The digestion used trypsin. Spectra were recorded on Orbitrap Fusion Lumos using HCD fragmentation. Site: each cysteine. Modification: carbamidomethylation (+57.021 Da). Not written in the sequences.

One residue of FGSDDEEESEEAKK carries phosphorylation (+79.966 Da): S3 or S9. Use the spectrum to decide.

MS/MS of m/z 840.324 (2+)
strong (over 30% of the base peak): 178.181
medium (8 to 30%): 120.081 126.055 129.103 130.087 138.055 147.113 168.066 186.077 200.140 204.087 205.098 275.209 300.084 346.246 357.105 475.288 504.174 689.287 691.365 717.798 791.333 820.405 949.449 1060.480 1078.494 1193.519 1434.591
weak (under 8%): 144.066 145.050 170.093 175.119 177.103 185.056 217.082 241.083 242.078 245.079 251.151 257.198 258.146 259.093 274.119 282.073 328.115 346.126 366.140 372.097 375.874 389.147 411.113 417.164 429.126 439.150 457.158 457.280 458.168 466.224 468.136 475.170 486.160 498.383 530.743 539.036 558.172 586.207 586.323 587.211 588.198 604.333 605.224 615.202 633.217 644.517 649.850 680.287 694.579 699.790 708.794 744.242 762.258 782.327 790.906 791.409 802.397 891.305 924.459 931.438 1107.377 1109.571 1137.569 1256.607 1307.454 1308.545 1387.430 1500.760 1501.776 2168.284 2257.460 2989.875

Modified at S3: FGS(+79.97)DDEEESEEAKK. Modification at S3 explains y6 at 691.365, y7 at 820.405 and y8 at 949.449; modification at S9 does not.

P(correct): 99%
Fragment annotation:
120.08 → imm. F
129.10 → y1-H2O
130.09 → y1-NH3
147.11 → y1
177.10 → a2
200.14 → int AK
205.10 → b2
217.08 → int ES
241.08 → int EE-H2O
245.08 → int DE
257.20 → y2-H2O
259.09 → int EE
274.12 → b3-H3PO4
275.21 → y2
328.12 → int EES-H2O
346.13 → int EES
346.25 → y3
372.10 → b3
389.15 → b4-H3PO4
417.16 → int SEEA
457.28 → y4-H2O
466.22 → y8-H2O++
475.17 → int EEES
475.29 → y4
504.17 → b5-H3PO4
530.74 → y9-H2O++
586.32 → y5-H2O
604.33 → y5
633.22 → b6-H3PO4
689.29 → y12-H3PO4++
691.37 → y6
717.80 → y13-H3PO4++
762.26 → b7-H3PO4
791.33 → p-H3PO4++
802.40 → y7-H2O
820.41 → y7
891.31 → b8-H3PO4
931.44 → y8-H2O
949.45 → y8
1060.48 → y9-H2O
1078.49 → y9
1107.38 → b10-H3PO4
1193.52 → y10
1307.45 → b12-H3PO4
1308.55 → y11
1387.43 → b12-H2O
1434.59 → y13-H3PO4